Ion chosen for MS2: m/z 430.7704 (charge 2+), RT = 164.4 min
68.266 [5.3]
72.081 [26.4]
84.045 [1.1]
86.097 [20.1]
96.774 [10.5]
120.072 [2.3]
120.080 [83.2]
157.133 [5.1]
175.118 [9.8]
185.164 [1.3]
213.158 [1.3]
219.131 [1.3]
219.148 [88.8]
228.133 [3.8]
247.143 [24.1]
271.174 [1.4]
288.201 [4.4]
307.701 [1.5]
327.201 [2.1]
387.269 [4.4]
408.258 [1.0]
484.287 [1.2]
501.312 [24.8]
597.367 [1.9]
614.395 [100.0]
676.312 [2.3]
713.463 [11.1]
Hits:
* FVINVLR | 50%
* FVLNVLR | 50%
Mass alone cannot separate the I and L versions.
Neutral mass: 859.526 Da
Annotation (best match):
72.081	immonium V
86.097	immonium L/I
120.080	immonium F
175.118	y1
185.164	int. VI-CO
213.158	int. VI
219.148	a2
228.133	int. IN
247.143	b2
271.174	y2-NH3
288.201	y2
307.701	y5++
327.201	int. VIN
387.269	y3
484.287	y4-NH3
501.312	y4
597.367	y5-NH3
614.395	y5
713.463	y6

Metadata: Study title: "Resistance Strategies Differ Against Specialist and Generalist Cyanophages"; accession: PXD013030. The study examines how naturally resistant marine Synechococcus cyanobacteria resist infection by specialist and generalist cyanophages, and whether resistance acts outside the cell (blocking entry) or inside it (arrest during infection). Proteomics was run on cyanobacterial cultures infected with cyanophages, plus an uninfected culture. Conditions of this sample: organism: Synechococcus; treatment: cyanophage infection. Proteolysis: trypsin. The fragmentation method was HCD, and the measurements were made on Q Exactive.